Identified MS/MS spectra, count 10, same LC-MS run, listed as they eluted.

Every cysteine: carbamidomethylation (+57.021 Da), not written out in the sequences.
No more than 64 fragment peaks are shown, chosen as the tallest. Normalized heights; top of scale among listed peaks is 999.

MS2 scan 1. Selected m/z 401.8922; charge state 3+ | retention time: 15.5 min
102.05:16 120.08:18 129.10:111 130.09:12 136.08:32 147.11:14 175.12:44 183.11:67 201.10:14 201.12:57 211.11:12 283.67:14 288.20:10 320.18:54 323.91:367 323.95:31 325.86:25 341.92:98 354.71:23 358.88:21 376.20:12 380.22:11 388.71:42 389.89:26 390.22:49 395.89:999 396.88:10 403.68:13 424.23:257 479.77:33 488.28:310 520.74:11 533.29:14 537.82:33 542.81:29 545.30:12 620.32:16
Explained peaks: a1 (102.05); y1 (175.12); a2 (201.12); b2-18 (211.11); b5-18^2 (283.67); y2 (288.20); y8^3 (325.86); y9^3 (358.88); y6^2 (388.71); parent-18^3 (395.89); y7^2 (424.23); y8-17^2 (479.77); y8^2 (488.28); y4 (533.29); y9^2 (537.82); y5 (620.32)
Candidates, best first:
1. EVKARSMNLR (prob. 99%)
Intensity explained: 65%; Bonds covered: 8 of 9

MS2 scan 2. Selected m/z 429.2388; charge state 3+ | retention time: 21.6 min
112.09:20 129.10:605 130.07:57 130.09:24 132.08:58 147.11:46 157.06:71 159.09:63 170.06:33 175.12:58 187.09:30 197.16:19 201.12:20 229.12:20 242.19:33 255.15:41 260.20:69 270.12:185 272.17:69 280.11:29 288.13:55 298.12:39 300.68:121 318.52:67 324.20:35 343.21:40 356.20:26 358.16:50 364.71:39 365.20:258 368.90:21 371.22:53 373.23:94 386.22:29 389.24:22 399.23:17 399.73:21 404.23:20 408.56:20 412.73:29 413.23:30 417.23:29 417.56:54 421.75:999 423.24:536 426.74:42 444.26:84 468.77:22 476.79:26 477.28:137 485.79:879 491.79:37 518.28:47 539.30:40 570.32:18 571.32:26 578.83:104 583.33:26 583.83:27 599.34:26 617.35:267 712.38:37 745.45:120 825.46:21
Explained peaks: Imm-R-17 (112.09); Imm-W (159.09); y1 (175.12); int KL (242.19); y2-17 (255.15); y2 (272.17); a2 (288.13); b2-18 (298.12); y5^2 (300.68); y8^3 (324.20); y3 (343.21); y6-18^2 (356.20); y6^2 (365.20); y9^3 (386.22); int LER (399.23); y7-17^2 (413.23); y7^2 (421.75); parent-18^3 (423.24); y4 (444.26); y8-18^2 (476.79); y8-17^2 (477.28); y8^2 (485.79); b4-18 (539.30); y9-17^2 (570.32); y9^2 (578.83); y5-17 (583.33); y6-17 (712.38); y7-17 (825.46)
Candidates, best first:
1. EWKLERTAPR (prob. 99%)
Intensity explained: 62%; Bonds covered: 9 of 9

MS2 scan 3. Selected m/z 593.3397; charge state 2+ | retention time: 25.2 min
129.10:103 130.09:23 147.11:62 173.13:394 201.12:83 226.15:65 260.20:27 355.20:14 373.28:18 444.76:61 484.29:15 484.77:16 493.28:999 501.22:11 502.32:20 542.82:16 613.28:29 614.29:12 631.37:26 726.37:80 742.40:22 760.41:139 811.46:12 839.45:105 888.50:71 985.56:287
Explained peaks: y1-18 (129.10); y1-17 (130.09); y1 (147.11); a2 (173.13); b2 (201.12); int PK (226.15); y2 (260.20); int PKE (355.20); y3 (373.28); y7^2 (444.76); y8-17^2 (484.77); y8^2 (493.28); int EEEL (501.22); y4 (502.32); y9^2 (542.82); int PKEEE (613.28); y5 (631.37); int PKEEEL (726.37); y6-18 (742.40); y6 (760.41); y7 (888.50); y8 (985.56)
Candidates, best first:
1. TVPKEEELLK (prob. 99%)
Intensity explained: 95%; Bonds covered: 9 of 9

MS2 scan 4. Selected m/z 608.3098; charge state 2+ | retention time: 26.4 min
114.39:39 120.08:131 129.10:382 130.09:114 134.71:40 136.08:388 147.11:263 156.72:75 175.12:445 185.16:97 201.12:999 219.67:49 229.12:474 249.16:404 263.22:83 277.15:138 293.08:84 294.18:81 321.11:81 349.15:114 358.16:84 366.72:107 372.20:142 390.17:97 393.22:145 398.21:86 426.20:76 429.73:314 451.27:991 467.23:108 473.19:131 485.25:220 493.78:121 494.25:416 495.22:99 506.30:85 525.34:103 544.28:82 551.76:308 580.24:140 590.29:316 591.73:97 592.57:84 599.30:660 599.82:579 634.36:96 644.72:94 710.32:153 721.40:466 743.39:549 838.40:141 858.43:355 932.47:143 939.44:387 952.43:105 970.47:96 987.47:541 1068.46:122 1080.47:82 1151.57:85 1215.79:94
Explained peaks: Imm-F (120.08); y1 (175.12); a2 (201.12); b2 (229.12); b3 (358.16); y3 (393.22); y7^2 (429.73); a4 (467.23); y8-18^2 (485.25); y8^2 (494.25); b4 (495.22); y9^2 (551.76); parent-18^2 (599.30); y5 (634.36); b6 (710.32); y6 (721.40); b8-18 (952.43); b8 (970.47)
Candidates, best first:
1. LDEHSQIFAR (prob. 99%)
Intensity explained: 39%; Bonds covered: 9 of 9

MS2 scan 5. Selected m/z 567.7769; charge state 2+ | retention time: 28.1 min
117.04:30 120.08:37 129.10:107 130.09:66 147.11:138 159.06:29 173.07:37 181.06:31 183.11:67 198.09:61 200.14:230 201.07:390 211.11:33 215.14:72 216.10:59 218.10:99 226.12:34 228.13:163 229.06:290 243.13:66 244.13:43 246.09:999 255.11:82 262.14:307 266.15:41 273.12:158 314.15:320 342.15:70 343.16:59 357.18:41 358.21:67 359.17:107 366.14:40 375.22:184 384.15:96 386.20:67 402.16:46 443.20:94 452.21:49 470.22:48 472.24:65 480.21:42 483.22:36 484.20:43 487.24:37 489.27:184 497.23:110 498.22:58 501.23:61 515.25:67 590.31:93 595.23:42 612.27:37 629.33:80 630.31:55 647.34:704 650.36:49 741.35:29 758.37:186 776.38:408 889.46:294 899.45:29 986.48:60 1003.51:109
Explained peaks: y1-18 (129.10); y1-17 (130.09); y1 (147.11); int TN-18 (198.09); int NL-28 (200.14); int LE-28 (215.14); int TN (216.10); a2 (218.10); int NL (228.13); b2-17 (229.06); int LE (243.13); y2-18 (244.13); b2 (246.09); int GTN-18 (255.11); y2 (262.14); int GTN (273.12); b3-17 (342.15); int NLD (343.16); int NLE (357.18); b3 (359.17); y3 (375.22); int GTNL (386.20); int EGTN (402.16); y4-17 (472.24); y4 (489.27); y5 (590.31); y6-18 (629.33); y6-17 (630.31); y6 (647.34); y7-18 (758.37); y7 (776.38); y8 (889.46); y9-17 (986.48); y9 (1003.51)
Candidates, best first:
1. MNLEGTNLDK (prob. 99%)
Intensity explained: 73%; Bonds covered: 9 of 9

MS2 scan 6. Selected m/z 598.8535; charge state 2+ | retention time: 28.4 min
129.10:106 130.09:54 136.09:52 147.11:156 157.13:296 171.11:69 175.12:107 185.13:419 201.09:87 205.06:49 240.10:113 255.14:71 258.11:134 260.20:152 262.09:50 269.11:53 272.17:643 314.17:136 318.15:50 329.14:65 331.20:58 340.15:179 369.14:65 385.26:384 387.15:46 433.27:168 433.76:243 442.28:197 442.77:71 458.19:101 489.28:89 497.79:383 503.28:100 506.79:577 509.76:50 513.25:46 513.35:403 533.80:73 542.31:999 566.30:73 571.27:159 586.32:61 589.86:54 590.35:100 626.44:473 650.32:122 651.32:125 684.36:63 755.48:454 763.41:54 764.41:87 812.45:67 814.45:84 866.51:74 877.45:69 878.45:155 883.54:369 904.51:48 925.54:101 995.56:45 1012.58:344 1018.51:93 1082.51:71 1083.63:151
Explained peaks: a2 (157.13); y1 (175.12); b2 (185.13); int AE (201.09); int EQ-18 (240.10); y2-17 (255.14); int EQ (258.11); y2 (272.17); b3 (314.17); int AEQ (329.14); int EQE-18 (369.14); y3 (385.26); int EQE (387.15); y7-18^2 (433.27); y7-17^2 (433.76); int AEQE (458.19); y8-18^2 (497.79); b9-17^2 (503.28); y8^2 (506.79); y4 (513.35); y9-17^2 (533.80); y9^2 (542.31); b5 (571.27); y5 (626.44); b6 (684.36); y6 (755.48); b7 (812.45); y7-17 (866.51); y7 (883.54); b8 (925.54); y8 (1012.58)
Candidates, best first:
1. IAEQELKIPR (prob. 99%)
Intensity explained: 73%; Bonds covered: 9 of 9

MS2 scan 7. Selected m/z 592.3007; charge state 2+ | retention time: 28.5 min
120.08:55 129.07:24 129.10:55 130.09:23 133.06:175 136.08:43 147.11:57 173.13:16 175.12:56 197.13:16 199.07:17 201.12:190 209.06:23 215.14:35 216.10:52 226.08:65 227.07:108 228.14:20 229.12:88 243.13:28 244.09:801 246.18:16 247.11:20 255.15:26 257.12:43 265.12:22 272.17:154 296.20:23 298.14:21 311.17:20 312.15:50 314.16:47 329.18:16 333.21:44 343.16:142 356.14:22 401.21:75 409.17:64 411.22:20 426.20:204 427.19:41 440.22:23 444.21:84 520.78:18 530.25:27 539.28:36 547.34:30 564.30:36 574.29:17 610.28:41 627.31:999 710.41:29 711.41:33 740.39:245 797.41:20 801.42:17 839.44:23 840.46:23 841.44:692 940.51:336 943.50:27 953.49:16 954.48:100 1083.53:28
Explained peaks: int VT-28 (173.13); y1 (175.12); int TL-18 (197.13); int VT (201.12); int TL (215.14); a2 (216.10); b2-18 (226.08); b2-17 (227.07); int QV (228.14); b2 (244.09); y2-17 (255.15); y2 (272.17); int QVT-18 (311.17); y5^2 (314.16); int QVT (329.18); b3 (343.16); int PEE (356.14); y3 (401.21); b4-18 (426.20); b4 (444.21); y4 (530.25); b5-18 (539.28); y5-17 (610.28); y5 (627.31); y6 (740.39); y7 (841.44); y8 (940.51)
Candidates, best first:
1. DQVTLPEEPR (prob. 99%)
Intensity explained: 76%; Bonds covered: 8 of 9

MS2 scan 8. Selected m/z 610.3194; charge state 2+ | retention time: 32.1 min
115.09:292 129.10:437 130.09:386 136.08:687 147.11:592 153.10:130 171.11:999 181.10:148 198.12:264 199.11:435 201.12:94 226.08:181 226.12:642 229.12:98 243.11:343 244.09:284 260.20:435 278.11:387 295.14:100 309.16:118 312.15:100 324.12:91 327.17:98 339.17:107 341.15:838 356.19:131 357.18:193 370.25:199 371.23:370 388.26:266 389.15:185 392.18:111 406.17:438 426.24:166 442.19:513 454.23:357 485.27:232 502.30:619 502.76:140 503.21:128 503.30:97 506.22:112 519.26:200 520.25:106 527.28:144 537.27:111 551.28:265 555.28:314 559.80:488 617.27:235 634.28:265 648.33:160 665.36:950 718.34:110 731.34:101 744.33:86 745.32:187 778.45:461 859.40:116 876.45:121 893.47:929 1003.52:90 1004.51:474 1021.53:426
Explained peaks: y1-18 (129.10); y1-17 (130.09); Imm-Y (136.08); y1 (147.11); a2 (171.11); b2-18 (181.10); int PQ-28 (198.12); b2 (199.11); int DI-28 (201.12); int PQ (226.12); int DI (229.12); int NQ (243.11); int QD (244.09); y2 (260.20); int YN (278.11); b3-18 (309.16); b3 (327.17); int PQD (341.15); int NQL (356.19); int QDI (357.18); y3-18 (370.25); y3-17 (371.23); y3 (388.26); int DIY (392.18); int YNQ (406.17); b4 (442.19); int PQDI (454.23); y4-17 (485.27); int DIYN (506.22); int IYNQ (519.26); a5 (527.28); b5-18 (537.27); y9-17^2 (551.28); b5 (555.28); y9^2 (559.80); y5-17 (648.33); y5 (665.36); b6 (718.34); int PQDIYN (731.34); y6 (778.45); y7-17 (876.45); y7 (893.47); y8-18 (1003.52); y8-17 (1004.51); y8 (1021.53)
Candidates, best first:
1. TPQDIYNQLK (prob. 99%)
Intensity explained: 82%; Bonds covered: 9 of 9

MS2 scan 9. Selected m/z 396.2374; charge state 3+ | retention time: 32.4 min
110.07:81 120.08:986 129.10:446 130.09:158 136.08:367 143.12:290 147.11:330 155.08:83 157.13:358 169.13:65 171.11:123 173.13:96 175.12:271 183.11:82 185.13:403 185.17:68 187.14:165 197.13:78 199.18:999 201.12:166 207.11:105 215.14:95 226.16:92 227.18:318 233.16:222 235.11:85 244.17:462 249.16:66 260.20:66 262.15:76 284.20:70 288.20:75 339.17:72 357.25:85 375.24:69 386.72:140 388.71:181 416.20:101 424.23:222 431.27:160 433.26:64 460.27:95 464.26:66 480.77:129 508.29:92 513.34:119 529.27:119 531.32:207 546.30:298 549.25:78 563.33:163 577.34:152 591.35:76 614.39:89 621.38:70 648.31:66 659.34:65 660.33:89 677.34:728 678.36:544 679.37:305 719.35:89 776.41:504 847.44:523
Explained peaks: y1-18 (129.10); y1-17 (130.09); y1 (147.11); a2 (199.18); b2 (227.18); int LAV (284.20); y5^2 (339.17); y6^2 (388.71); y7^2 (424.23); y3 (431.27); y8^2 (480.77); y4-17 (529.27); y4 (546.30); y5 (677.34); y6 (776.41); y7 (847.44)
Candidates, best first:
1. IILAVMDRQK (prob. 99%)
Intensity explained: 40%; Bonds covered: 7 of 9

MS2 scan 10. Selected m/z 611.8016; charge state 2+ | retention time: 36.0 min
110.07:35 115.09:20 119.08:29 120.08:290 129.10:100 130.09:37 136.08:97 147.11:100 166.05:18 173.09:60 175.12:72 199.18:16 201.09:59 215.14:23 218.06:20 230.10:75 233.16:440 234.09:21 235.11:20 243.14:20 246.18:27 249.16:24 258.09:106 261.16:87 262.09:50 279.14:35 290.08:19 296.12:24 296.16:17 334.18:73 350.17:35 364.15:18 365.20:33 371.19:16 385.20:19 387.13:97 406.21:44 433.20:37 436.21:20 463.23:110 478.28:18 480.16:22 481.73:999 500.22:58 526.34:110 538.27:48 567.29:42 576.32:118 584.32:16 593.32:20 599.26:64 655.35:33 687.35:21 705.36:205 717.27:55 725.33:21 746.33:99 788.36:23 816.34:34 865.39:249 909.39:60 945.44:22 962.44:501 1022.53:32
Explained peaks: Imm-F (120.08); y1-18 (129.10); y1-17 (130.09); y1 (147.11); int EI-28 (215.14); int GC (218.06); int PC-28 (230.10); a2 (233.16); int EI (243.14); y2 (246.18); int PC (258.09); b2 (261.16); int CE-28 (262.09); int CE (290.08); int PCE (387.13); y3 (406.21); y7^2 (433.20); y4 (463.23); y8^2 (481.73); int LPCE (500.22); y9^2 (538.27); y5 (576.32); y6-18 (687.35); y6 (705.36); int PCEIGC (717.27); y7 (865.39); y8 (962.44)
Candidates, best first:
1. FLPCEIGCVK (prob. 99%)
Intensity explained: 74%; Bonds covered: 9 of 9

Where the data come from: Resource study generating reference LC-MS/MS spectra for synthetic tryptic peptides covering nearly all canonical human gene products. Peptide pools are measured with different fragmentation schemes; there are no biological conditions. Ion dissociation was performed by HCD. Sample: chemically synthesised peptides.